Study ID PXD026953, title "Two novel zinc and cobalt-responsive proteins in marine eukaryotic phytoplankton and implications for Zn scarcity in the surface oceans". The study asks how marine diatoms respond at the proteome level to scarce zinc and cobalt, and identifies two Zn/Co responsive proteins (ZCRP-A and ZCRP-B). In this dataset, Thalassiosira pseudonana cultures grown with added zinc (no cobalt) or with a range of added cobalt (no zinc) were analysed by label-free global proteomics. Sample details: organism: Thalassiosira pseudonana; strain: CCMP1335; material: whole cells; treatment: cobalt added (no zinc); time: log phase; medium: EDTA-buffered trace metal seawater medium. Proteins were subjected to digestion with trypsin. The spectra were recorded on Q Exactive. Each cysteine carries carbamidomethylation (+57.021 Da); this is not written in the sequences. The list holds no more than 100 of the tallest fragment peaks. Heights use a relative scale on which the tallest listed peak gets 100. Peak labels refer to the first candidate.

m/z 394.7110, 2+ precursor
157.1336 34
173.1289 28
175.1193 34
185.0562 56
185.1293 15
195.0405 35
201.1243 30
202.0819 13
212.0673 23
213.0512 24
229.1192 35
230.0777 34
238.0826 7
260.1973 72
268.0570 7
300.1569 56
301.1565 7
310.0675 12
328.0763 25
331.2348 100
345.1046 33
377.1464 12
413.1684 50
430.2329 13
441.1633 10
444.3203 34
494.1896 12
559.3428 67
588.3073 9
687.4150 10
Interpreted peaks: 157.1336 int(LA-CO), 185.1293 int(LA), 201.1243 int(DL-CO), 202.0819 a2, 212.0673 b2-H2O, 213.0512 b2-NH3, 229.1192 int(DL), 230.0777 b2, 260.1973 y2, 300.1569 int(DLA), 328.0763 b3-NH3, 331.2348 y3, 345.1046 b3, 441.1633 b4-NH3, 444.3203 y4, 559.3428 y5
Best match: DNDLAIK [65%]; DNDIIAK [25%]
Measured neutral mass: 787.407 Da